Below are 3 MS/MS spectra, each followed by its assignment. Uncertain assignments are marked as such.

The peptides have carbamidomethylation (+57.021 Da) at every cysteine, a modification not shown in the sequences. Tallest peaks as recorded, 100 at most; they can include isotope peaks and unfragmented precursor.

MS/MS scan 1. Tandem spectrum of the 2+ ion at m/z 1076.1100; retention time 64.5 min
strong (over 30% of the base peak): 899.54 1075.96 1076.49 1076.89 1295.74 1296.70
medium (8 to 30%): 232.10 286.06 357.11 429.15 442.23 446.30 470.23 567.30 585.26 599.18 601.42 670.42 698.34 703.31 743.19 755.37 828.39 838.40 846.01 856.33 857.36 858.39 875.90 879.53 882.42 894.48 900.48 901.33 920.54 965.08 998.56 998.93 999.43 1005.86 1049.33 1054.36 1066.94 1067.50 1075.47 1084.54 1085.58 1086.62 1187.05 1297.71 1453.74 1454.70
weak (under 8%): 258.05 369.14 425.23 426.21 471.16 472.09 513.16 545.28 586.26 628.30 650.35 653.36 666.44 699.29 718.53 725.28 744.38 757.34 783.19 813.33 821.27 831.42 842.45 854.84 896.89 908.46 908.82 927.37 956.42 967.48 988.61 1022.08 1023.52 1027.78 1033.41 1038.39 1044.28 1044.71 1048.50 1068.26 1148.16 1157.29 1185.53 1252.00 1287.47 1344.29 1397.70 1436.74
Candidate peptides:
  GVEARDLGGPISVPVGISTLGR via the M+1 peak (prob. 99%)
Mods: none
Intensity explained: 34%
Assignments: 1295.74 is y_13; 899.54 is y_9; 1296.70 is y_13 isotope; 900.48 is y_9 isotope; 838.40 is b_9-NH3; 357.11 is b_4; 1085.58 is y_11; 998.56 is y_10; 286.06 is b_3; 446.30 is y_4; 1086.62 is y_11 isotope; 429.15 is y_4-NH3; 232.10 is y_2; 882.42 is y_9-NH3; 703.31 is y_7; 1048.50 is b_11-NH3; 513.16 is b_5; 258.05 is a_3

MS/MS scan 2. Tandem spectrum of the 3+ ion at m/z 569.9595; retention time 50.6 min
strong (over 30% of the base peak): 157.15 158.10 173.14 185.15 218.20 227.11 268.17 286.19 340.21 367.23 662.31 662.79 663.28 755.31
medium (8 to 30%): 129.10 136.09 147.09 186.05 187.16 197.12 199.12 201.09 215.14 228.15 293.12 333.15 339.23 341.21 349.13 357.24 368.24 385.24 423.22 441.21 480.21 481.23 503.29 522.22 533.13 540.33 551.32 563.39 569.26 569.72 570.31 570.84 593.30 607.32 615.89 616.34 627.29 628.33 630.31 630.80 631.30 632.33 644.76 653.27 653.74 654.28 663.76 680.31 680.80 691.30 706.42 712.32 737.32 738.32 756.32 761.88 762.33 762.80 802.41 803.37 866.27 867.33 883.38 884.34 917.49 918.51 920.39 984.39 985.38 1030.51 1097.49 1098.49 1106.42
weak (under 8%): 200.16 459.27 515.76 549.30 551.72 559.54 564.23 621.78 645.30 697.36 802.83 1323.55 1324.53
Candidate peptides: unknown

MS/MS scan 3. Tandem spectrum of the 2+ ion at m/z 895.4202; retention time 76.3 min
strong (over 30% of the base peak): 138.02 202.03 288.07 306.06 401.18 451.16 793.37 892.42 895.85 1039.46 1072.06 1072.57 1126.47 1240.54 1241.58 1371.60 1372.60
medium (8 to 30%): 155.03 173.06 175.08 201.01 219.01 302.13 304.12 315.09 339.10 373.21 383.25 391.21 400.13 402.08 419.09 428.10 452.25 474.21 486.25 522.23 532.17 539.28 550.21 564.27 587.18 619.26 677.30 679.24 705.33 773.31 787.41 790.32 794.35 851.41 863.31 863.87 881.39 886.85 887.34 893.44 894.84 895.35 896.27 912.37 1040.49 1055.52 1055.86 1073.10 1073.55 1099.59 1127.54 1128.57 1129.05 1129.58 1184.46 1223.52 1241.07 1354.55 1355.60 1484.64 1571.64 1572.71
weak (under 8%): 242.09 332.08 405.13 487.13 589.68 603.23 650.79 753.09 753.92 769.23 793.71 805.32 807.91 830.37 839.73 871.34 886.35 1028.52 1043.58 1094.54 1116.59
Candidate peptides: none found

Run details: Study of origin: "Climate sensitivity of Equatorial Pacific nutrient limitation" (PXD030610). Conditions of this sample: organism: marine plankton community; material: filtered near-surface seawater particles. Protease for the digest: trypsin. Instrument of acquisition: Orbitrap Fusion. Fragment tolerance: 0.5 m/z.